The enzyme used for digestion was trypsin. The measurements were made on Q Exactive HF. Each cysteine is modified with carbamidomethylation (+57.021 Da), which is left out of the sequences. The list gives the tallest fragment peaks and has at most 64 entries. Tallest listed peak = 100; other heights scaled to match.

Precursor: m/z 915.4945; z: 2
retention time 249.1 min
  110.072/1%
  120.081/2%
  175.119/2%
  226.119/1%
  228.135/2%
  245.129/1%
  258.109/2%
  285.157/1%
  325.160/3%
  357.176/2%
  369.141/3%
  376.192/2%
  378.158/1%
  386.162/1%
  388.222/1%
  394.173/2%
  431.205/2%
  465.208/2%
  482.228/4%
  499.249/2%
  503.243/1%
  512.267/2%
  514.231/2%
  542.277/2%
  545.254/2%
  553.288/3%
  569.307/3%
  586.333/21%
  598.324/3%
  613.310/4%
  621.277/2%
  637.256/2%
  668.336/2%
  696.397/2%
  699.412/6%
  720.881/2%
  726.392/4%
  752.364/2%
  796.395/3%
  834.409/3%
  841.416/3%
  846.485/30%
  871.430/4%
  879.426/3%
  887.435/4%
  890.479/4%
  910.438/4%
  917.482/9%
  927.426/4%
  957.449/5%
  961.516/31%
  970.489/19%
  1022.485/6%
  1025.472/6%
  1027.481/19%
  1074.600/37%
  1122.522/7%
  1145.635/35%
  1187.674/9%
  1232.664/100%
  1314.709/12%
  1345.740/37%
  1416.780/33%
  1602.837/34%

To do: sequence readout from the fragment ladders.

The neutral mass is 1828.974 Da for the 2+ precursor at m/z 915.4945.

y ions, from the C-terminus, starting at water plus a proton (19.018):
y1 175.119: +156.101 = R
y 376.192: +201.073 = possibly N + S
y 586.333: +210.141 = possibly L/I + P
y 699.412: +113.079 = L/I
y 846.485: +147.073 = F
y 961.516: +115.031 = D
y 1074.600: +113.084 = L/I
y 1145.635: +71.035 = A
y 1232.664: +87.029 = S
y 1345.740: +113.076 = L/I
y 1416.780: +71.040 = A
y 1602.837: +186.057 = possibly A + D, or E + G
From the last y ion to the whole peptide (MH+): 227.14 = possibly A + R, or K + V, or L/I + N, or Q + V

b ions in order from the N-terminus, measured from a proton (1.007):
b2 228.135: +227.128 = possibly A + R, or L/I + N, or Q + V
b3 285.157: +57.022 = G
b 598.324: +313.167 = a gap that this step does not resolve

Across the two ladders, b 285.157 to the complement of y 1416.780: 129.05 = E

Partial sequence: [227.128]GEALSALDFL[210.141][201.073]R. L is written for L/I.

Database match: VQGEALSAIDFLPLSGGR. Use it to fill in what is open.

VQ accounts for the 227.128 gap (calc. 227.127).
PL accounts for the 210.141 gap (calc. 210.137).
SGG accounts for the 201.073 gap (calc. 201.075).
The whole peptide comes to 1828.968 Da, against 1828.974 measured.

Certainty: 99%
Fragment matches: imm(F) 120.081; y1 175.119; b2 228.135; int. GEA 258.109; b3 285.157; y4 376.192; y6-NH3 569.307; y6 586.333; b6 598.324; b7-NH3 668.336; y7 699.412; y8 846.485; y9 961.516; y10 1074.600; y11 1145.635; y12 1232.664; y13 1345.740; y14 1416.780; y16 1602.837